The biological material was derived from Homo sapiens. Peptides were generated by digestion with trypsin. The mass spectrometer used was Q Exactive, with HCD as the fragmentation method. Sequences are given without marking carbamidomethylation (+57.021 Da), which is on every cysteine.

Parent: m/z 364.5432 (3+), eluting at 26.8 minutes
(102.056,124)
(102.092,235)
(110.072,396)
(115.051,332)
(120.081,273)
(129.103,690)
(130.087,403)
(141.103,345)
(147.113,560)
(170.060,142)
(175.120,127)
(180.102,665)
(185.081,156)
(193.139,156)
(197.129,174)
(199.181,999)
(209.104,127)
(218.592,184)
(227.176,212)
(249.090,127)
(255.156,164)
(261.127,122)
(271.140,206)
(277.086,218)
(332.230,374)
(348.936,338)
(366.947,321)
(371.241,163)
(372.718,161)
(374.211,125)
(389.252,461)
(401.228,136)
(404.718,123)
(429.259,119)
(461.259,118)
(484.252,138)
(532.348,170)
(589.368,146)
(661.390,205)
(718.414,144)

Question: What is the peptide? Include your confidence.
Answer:
1) LLM(ox)ESIK(gg)K | 99%

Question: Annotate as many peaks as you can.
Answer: 102.056 -> imm E, 129.103 -> y1-18, 130.087 -> y1-17, 147.113 -> y1, 199.181 -> a2, 227.176 -> b2, 371.241 -> y2-18, 374.211 -> b3, 389.252 -> y2, 589.368 -> y4, 718.414 -> y5

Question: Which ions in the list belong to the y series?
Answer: y1, y2, y4 and y5.